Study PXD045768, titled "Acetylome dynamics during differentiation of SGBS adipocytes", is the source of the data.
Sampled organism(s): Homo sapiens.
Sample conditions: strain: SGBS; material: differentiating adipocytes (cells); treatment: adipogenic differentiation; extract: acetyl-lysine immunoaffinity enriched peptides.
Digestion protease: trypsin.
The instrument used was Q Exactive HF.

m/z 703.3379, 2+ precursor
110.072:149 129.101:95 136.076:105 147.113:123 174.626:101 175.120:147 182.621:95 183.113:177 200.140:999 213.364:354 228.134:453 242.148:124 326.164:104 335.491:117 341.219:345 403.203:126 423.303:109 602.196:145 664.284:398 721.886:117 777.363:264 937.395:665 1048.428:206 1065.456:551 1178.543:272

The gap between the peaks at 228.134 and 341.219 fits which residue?
The interval measures 113.085 and matches leucine or isoleucine (L/I), residue mass 113.084.

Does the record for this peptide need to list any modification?
Yes, list carbamidomethylation on C5 and carbamidomethylation on C7.

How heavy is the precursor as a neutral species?
1404.661 Da, calculated as (m/z − 1.00728) × 2.

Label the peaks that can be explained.
y1 175.120, y4 403.203, y6 664.284, y7 777.363, y8 937.395, y9 1065.456, y10 1178.543, b2 228.134, b3 341.219, y9-NH3 1048.428, a2 200.140, internal LQ 242.148

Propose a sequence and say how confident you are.
NLLQC[Carbamidomethyl]IC[Carbamidomethyl]TGNGR (confidence 99%)

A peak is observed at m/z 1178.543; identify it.
The ion observed at m/z 1178.543 is y10. It represents the last 10 residues (LQCICTGNGR), charge 1+.

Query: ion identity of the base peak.
The peak at m/z 200.140 comes from a2, that is, the first 2 residues (NL), charge 1+, minus CO.

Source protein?
Fibronectin (FN1, P02751), residues 254 to 265.